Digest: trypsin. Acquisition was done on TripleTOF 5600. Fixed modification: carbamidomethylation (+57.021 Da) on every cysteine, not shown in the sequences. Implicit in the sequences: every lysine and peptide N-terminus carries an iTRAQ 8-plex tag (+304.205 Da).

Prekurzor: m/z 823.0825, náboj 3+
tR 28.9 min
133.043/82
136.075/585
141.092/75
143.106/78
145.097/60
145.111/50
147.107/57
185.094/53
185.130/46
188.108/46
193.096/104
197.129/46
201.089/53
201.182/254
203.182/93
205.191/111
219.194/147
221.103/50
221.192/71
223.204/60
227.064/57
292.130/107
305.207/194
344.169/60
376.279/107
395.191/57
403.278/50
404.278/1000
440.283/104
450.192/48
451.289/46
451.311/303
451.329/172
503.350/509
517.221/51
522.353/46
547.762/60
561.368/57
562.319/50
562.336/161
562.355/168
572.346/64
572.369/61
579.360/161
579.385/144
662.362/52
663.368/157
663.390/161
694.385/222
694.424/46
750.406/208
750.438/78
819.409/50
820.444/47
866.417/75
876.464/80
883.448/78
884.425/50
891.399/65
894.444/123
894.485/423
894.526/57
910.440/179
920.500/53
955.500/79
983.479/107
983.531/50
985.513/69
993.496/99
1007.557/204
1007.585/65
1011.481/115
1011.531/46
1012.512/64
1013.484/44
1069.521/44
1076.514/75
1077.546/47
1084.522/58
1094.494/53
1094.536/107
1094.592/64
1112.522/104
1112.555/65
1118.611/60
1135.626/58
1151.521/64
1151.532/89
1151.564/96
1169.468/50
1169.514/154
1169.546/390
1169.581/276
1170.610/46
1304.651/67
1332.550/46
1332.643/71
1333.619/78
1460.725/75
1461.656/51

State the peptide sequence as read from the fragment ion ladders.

A precursor at m/z 823.0825 with charge 3+ means a neutral mass of 2466.226 Da.

y fragments, read from the C-terminus, starting with one water and one proton (19.018):
y1 451.311: +432.293 = K(+304.21)
y2 579.385: +128.074 = Q
y? 894.485: +315.100 = an unassigned stretch
y? 1007.557: +113.072 = L/I
y? 1135.626: +128.069 = Q
End of the y ladder to MH+: 1331.61 = an unassigned stretch

Reading the b ions from the N-terminus, with a proton (1.007) as the start:
b1 404.278: +403.271 = V with the terminal +304.21
b2 503.350: +99.072 = V
b3 663.390: +160.040 = C(+57.02)
b4 750.406: +87.016 = S
b5 910.440: +160.034 = C(+57.02)
b6 1011.481: +101.041 = T
b7 1112.522: +101.041 = T
b8 1169.546: +57.024 = G

From b 1169.546, y 1135.626 and the neutral mass: 163.07 = Y

Reading, N- to C-terminus: VVCSCTTGYQL[315.100]QK (unresolved stretches are given as masses). Any L could be I.

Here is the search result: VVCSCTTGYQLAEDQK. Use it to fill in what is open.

AED weighs 315.107, for the gap of 315.100.
Peptide mass: 2466.234 Da (calculated).

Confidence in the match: near certain
Identified fragments:
m/z 133.043: imm C(cam)
m/z 136.075: imm Y
m/z 292.130: internal YQ
m/z 376.279: a1
m/z 404.278: b1
m/z 450.192: internal TGYQ
m/z 451.311: y1
m/z 503.350: b2
m/z 562.355: y2-NH3
m/z 579.385: y2
m/z 663.390: b3
m/z 750.406: b4
m/z 876.464: y5-H2O
m/z 894.485: y5
m/z 910.440: b5
m/z 993.496: b6-H2O
m/z 1007.557: y6
m/z 1011.481: b6
m/z 1094.536: b7-H2O
m/z 1112.522: b7
m/z 1118.611: y7-NH3
m/z 1135.626: y7
m/z 1151.564: b8-H2O
m/z 1169.546: b8
m/z 1332.643: b9